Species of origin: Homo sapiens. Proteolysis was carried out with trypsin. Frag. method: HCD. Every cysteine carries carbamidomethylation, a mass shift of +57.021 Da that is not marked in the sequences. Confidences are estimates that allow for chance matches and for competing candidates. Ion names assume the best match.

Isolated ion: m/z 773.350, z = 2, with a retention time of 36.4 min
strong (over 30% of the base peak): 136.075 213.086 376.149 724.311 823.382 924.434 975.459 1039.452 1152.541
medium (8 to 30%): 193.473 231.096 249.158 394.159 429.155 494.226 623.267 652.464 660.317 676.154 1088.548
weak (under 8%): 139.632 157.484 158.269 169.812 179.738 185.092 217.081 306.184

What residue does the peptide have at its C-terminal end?
The residue is lysine (K).

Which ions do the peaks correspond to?
y4 at 494.226 | y5 +E at 623.267 | y6 +T at 724.311 | y7 +V at 823.382 | y8 +T at 924.434 | y9 +D at 1039.452 | y10 +L at 1152.541 | b2 +ET at 231.096 | b3 +Y at 394.159 | y6-CH4SO at 660.317 | y9-CH4SO at 975.459 | y10-CH4SO at 1088.548 | b2-H2O at 213.086 | b3-H2O at 376.149 | int. DT at 217.081 | immonium Y at 136.075

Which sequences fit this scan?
{"ETYLDTVTEEM[Oxidation]AK": 0.99}

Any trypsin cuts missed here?
Zero.

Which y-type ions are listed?
y4, y5, y6, y7, y8, y9 and y10.

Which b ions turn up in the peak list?
b2 and b3.